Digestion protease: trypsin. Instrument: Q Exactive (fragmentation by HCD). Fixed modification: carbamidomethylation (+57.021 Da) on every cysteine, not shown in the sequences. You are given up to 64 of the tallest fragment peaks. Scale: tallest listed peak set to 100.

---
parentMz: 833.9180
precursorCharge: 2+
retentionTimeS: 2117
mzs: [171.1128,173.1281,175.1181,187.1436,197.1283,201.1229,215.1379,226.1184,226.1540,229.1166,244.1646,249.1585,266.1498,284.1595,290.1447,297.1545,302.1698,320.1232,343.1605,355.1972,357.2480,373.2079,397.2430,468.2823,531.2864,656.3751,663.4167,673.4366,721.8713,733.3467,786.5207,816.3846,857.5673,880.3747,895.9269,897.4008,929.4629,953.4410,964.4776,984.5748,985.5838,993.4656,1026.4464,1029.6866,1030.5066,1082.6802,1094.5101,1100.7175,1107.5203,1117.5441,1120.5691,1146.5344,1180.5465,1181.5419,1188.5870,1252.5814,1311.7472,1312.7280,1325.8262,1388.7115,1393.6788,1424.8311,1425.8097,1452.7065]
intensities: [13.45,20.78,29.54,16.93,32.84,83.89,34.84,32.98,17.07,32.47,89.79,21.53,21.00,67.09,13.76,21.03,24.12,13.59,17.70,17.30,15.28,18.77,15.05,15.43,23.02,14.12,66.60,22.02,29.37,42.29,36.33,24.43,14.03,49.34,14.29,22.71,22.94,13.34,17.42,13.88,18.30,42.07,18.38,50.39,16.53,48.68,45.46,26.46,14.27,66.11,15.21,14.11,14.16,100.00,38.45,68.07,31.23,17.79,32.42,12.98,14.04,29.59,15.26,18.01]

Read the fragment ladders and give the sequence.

The precursor at m/z 833.9180 with charge 2+ has a neutral mass of 1665.821 Da.

The y ladder begins at 19.018 (water plus a proton) and is read from the C-terminus:
y1 175.1181: +156.1003 = R
y2 290.1447: +115.0266 = D
y4 531.2864: +241.1417 = a mass that would fit L/I + Q
y6 733.3467: +202.0603 = a mass that would fit A + M, or D + S
y7 880.3747: +147.0280 = M(+15.99)
y8 993.4656: +113.0909 = L/I
y9 1094.5101: +101.0445 = T
y10 1181.5419: +87.0318 = S
y11 1252.5814: +71.0395 = A
y13 1452.7065: +200.1251 = a mass that would fit L/I + S, or T + V
Gap from the last y ion to MH+: 214.12 = a mass that would fit L/I + T

b ladder (N-terminus first), start = proton (1.007):
b2 215.1379: +214.1306 = a mass that would fit L/I + T
b3 302.1698: +87.0319 = S

Between the cleavages of b 302.1698 and y 1252.5814, by the precursor mass: 113.08 = L/I

Result: [gap 214.1306]SLASTLM[Oxidation][gap 202.0603][gap 241.1417]DR, incomplete where a mass is shown. L stands for leucine or isoleucine, which have the same mass.

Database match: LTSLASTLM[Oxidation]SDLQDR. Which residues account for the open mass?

- LT: calculated 214.132, observed 214.1306
- SD: calculated 202.059, observed 202.0603
- LQ: calculated 241.143, observed 241.1417
Whole peptide: calculated 1665.824 Da, measured 1665.821.

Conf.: almost certain, 99%
Annotation: 175.1181 = y1; 290.1447 = y2; 531.2864 = y4; 733.3467 = y6; 880.3747 = y7; 993.4656 = y8; 1094.5101 = y9; 1181.5419 = y10; 1252.5814 = y11; 1452.7065 = y13; 215.1379 = b2; 302.1698 = b3; 816.3846 = y7-CH4SO; 929.4629 = y8-CH4SO; 1030.5066 = y9-CH4SO; 1117.5441 = y10-CH4SO; 1188.5870 = y11-CH4SO; 197.1283 = b2-H2O; 284.1595 = b3-H2O; 397.2430 = b4-H2O; 468.2823 = b5-H2O; 187.1436 = a2; 373.2079 = internal TSLA